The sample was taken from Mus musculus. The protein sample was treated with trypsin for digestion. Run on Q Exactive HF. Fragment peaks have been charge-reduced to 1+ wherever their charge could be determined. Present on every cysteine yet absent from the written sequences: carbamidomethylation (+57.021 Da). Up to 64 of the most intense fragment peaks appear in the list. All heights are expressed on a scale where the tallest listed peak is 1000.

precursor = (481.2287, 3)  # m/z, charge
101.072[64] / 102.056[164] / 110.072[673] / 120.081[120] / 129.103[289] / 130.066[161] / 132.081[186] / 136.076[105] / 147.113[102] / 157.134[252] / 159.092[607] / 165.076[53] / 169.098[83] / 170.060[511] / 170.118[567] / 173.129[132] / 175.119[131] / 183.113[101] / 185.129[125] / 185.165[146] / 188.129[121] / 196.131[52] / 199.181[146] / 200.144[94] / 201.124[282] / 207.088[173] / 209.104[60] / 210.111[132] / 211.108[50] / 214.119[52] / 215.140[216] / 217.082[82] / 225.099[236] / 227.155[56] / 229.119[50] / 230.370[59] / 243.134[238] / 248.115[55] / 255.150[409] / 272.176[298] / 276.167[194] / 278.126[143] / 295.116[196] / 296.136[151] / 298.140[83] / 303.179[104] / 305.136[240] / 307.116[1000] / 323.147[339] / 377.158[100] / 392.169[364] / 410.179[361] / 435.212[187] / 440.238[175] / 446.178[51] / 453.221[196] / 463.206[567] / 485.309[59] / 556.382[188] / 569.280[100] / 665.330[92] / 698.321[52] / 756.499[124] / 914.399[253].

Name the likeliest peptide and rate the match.
WLEVSEEEHQR
Probability: 99%

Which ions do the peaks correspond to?
101.07 immonium Q, 102.06 immonium E, 110.07 immonium H, 159.09 immonium W, 175.12 y1, 272.18 a2, 303.18 y2, 440.24 y3, 569.28 y4, 698.32 y5, 914.40 y7